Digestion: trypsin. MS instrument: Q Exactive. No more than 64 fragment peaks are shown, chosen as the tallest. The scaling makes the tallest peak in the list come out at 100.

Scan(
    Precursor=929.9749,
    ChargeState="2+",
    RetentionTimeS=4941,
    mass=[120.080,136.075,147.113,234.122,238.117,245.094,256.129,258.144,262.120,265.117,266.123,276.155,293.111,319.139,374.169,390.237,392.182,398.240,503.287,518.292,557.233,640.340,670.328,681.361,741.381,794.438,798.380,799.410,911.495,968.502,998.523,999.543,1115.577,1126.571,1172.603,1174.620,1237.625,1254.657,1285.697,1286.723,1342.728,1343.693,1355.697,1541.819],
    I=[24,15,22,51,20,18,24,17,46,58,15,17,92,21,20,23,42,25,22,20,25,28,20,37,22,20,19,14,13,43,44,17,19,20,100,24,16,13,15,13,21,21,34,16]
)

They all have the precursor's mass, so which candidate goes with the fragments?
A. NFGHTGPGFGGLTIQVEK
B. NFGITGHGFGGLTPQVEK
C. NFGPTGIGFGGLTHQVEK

C, peptide NFGPTGIGFGGLTHQVEK. b and y ions matched in the spectrum: 6 for A, 6 for B and 14 for C.

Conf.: 0.99
Peak assignments: y1 at 147.113; y2 at 276.155; y4 at 503.287; y5 at 640.340; y6 at 741.381; y8 at 911.495; y9 at 968.502; y10 at 1115.577; y11 at 1172.603; y12 at 1285.697; y13 at 1342.728; y16++ at 799.410; b2 at 262.120; b3 at 319.139; y2-H2O at 258.144; b2-NH3 at 245.094; b6-NH3 at 557.233; b7-NH3 at 670.328; a2 at 234.122; int(GPT-H2O) at 238.117; int(GPT) at 256.129; int(HQ) at 266.123; F immonium at 120.080